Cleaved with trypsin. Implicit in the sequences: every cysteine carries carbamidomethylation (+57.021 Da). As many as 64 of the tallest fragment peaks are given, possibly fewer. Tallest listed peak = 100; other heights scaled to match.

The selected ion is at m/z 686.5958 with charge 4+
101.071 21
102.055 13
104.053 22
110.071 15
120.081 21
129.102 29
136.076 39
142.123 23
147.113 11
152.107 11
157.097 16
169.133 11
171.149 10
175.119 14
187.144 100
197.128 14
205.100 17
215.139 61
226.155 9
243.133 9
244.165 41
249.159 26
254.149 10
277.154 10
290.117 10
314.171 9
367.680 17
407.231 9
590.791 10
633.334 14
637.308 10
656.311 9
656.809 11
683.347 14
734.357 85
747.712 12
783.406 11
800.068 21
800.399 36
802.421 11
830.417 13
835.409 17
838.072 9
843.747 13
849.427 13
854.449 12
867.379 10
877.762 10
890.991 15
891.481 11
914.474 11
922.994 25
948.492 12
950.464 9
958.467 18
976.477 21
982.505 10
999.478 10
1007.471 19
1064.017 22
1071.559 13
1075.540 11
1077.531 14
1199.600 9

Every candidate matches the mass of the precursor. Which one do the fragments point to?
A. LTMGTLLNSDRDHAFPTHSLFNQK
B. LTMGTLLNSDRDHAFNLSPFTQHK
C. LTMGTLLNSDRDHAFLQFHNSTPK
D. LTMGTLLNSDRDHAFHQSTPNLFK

Candidate C, LTMGTLLNSDRDHAFLQFHNSTPK.

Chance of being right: 0.99
Ions assigned: a2 187.144, b2 215.139, y2 244.165, b21^3+ 800.399, y1-H2O 129.102, immonium M 104.053, y18^2+ 1064.017, immonium F 120.081, y21^3+ 800.068, immonium Q 101.071, y17^2+ 1007.471, y8 958.467, immonium H 110.071, b2-H2O 197.128, y6 683.347, y7 830.417, y14^2+ 849.427, y22^3+ 843.747, y9 1071.559, y1 147.113, b9-NH3 914.474, int TMG 290.117, y21^2+ 1199.600, y2-H2O 226.155, y16^2+ 950.464